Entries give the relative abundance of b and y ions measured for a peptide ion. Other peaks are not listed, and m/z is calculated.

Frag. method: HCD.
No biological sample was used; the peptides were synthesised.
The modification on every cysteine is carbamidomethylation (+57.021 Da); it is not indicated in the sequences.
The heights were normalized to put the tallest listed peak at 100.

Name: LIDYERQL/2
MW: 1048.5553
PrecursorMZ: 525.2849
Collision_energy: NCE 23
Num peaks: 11
227.175 30 b2
342.202 9 b3
416.262 3 y3
459.738 3 b7++
468.743 2 y7++
545.304 7 y4
708.367 13 y5
790.409 1 b6
823.394 100 y6
918.468 2 b7
936.479 8 y7

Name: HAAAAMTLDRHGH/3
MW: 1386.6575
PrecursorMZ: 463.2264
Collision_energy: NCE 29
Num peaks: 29
156.077 100 y1
209.103 74 b2
213.098 28 y2
253.633 17 y4++
280.140 11 b3
327.655 5 b7++
350.157 7 y3
351.178 15 b4
367.688 10 y6++
418.212 16 y7++
422.215 38 b5
483.732 13 y8++
506.258 13 y4
519.251 19 y9++
519.761 16 b10++
553.255 23 b6
554.769 14 y10++
588.291 10 b11++
590.288 60 y11++
616.801 42 b12++
621.285 42 y5
625.807 91 y12++
654.303 10 b7
734.369 28 y6
835.417 34 y7
882.414 5 b9
966.457 10 y8
1037.495 7 y9
1038.515 6 b10

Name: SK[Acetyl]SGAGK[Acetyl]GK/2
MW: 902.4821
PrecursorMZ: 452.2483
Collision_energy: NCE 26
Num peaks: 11
147.113 17 y1
204.134 4 y2
258.145 42 b2
345.177 4 b3
374.240 3 y3
408.732 6 y8++
431.261 8 y4
502.298 3 y5
559.320 22 y6
646.352 100 y7
757.384 3 b8

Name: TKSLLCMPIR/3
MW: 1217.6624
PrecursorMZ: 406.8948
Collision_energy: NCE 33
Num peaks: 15
159.095 5 b3++
175.119 33 y1
193.132 14 y3++
230.150 6 b2
272.179 1 b5++
288.203 11 y2
317.182 2 b3
385.256 100 y3
430.266 10 b4
495.267 5 y8++
516.296 29 y4
543.350 7 b5
676.327 17 y5
703.381 4 b6
789.411 2 y6

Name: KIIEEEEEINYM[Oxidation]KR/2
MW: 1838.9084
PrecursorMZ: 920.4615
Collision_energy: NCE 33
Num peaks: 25
175.119 100 y1
242.186 48 b2
303.214 26 y2
355.270 65 b3
450.249 26 y3
484.313 32 b4
614.309 6 b10++
678.809 13 y10++
727.356 71 y5
742.398 26 b6
743.330 26 y11++
799.872 97 y12++
840.440 55 y6
856.414 61 y13++
871.441 32 b7
969.482 58 y7
1000.483 32 b8
1098.525 71 y8
1113.567 29 b9
1227.567 68 y9
1356.610 65 y10
1485.653 77 y11
1598.737 52 y12
1665.804 6 b13
1711.821 10 y13

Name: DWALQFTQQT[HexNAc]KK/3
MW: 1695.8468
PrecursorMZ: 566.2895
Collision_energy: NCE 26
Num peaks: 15
147.113 4 y1
275.208 2 y2
302.114 89 b2
373.151 42 b3
486.235 7 b4
542.288 7 y7++
606.317 16 y8++
614.293 2 b5
662.859 35 y9++
698.378 100 y10++
761.362 1 b6
835.452 1 y5
862.409 1 b7
936.500 2 y6
1083.568 4 y7

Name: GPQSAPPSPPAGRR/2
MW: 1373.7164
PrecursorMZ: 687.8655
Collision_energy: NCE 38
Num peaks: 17
155.081 21 b2
175.119 67 y1
283.140 23 b3
370.172 18 b4
370.712 10 y7++
419.238 25 y8++
441.209 12 b5
467.764 100 y9++
503.283 13 y10++
546.799 10 y11++
653.384 25 y6
659.355 7 y13++
837.469 34 y8
934.522 95 y9
1005.559 9 y10
1092.591 13 y11
1200.612 10 b13